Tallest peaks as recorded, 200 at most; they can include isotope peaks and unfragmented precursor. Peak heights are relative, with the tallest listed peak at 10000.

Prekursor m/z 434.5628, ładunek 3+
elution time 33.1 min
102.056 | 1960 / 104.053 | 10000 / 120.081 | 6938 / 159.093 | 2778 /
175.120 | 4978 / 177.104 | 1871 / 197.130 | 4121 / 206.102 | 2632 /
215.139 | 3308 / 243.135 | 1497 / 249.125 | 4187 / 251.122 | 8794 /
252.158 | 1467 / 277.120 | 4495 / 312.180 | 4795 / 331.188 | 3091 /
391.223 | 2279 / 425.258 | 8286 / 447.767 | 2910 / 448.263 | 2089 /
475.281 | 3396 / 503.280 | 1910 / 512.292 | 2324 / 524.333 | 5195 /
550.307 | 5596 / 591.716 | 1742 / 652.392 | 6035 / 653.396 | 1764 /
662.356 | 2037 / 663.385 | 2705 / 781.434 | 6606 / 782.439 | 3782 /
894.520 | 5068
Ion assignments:
  102.056 imm. E
  104.053 imm. M
  120.081 imm. F
  175.120 y1
  215.139 EL-CO internal
  243.135 EL internal
  249.125 FE-CO internal
  251.122 a2
  277.120 FE internal
  312.180 y2
  391.223 y6^2
  425.258 y3
  447.767 y7^2
  503.280 y8-H2O^2
  512.292 y8^2
  524.333 y4
  652.392 y5
  653.396 y5 isotope
  781.434 y6
  782.439 y6 isotope
  894.520 y7
Possible identities:
* MFELEQVLHR (high)
Modifications: none
Calculated monoisotopic mass: 1300.6598 Da
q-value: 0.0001
Protein: Radical SAM family uncharacterized protein (SAMN02745219_01483, A0A1M6FIS1)
Residues: 1-10
Neutral mass: 1300.667 Da
Stretches of unproven order: M1-F2

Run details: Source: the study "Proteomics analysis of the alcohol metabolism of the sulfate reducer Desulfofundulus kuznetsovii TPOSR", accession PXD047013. Source species: Desulfofundulus sp. TPOSR. Sample details: strain: TPOSR (DSM 110707); genome: GCF_011393055.1; material: cells; treatment: lactate (20 mM) as electron donor; time: mid-exponential phase. Digestion enzyme: trypsin. Spectra were acquired by HCD fragmentation; the instrument was Orbitrap Exploris 480.